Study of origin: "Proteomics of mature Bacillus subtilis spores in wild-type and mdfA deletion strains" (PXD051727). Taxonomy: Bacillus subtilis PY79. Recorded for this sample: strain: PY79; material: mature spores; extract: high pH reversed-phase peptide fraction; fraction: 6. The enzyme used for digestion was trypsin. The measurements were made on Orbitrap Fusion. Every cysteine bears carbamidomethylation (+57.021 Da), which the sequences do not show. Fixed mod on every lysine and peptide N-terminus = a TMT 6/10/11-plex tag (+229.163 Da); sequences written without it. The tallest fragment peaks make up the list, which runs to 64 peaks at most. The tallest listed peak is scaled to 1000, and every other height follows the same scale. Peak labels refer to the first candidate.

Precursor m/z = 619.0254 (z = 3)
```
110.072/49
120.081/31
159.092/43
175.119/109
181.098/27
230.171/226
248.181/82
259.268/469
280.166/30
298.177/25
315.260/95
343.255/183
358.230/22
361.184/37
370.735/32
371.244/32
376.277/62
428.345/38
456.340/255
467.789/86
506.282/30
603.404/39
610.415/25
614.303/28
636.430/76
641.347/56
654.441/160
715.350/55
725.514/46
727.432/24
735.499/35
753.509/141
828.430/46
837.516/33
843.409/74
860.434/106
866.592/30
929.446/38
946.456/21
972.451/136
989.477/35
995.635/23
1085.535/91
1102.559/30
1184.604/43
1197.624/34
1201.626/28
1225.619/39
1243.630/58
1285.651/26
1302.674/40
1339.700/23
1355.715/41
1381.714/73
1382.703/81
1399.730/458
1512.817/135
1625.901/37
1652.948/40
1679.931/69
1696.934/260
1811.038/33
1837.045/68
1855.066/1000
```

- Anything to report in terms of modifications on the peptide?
  No modification to report.

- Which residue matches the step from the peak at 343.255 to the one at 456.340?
  Measured gap 113.085 versus residue mass 113.084: a match to leucine or isoleucine (L/I).

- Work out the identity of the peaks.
  175.119 -> y1+ | 361.184 -> y3+ | 181.098 -> y3++ | 860.434 -> y7+ | 989.477 -> y8+ | 1102.559 -> y9+ | 1201.626 -> y10+ | 1302.674 -> y11+ | 1399.730 -> y12+ | 1512.817 -> y13+ | 343.255 -> b1+ | 456.340 -> b2+ | 654.441 -> b4+ | 753.509 -> b5+ | 866.592 -> b6+ | 995.635 -> b7+ | 614.303 -> y5-NH3+ | 715.350 -> y6-NH3+ | 843.409 -> y7-NH3+ | 972.451 -> y8-NH3+ | 1085.535 -> y9-NH3+ | 1184.604 -> y10-NH3+ | 1285.651 -> y11-NH3+ | 1381.714 -> y12-H2O+ | 1382.703 -> y12-NH3+ | 636.430 -> b4-H2O+ | 735.499 -> b5-H2O+ | 315.260 -> a1+ | 428.345 -> a2+ | 725.514 -> a5+ | 1855.066 -> precursor+ | 280.166 -> PTV-H2O internal | 298.177 -> PTV internal | 230.171 -> cleaved tag

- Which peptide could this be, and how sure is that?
  LIPTVIEQTNRGER, secure

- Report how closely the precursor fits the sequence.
  The calculated m/z comes out at 619.0248, for an error of +1.0 ppm.

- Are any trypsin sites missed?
  Yes, 1: after R11.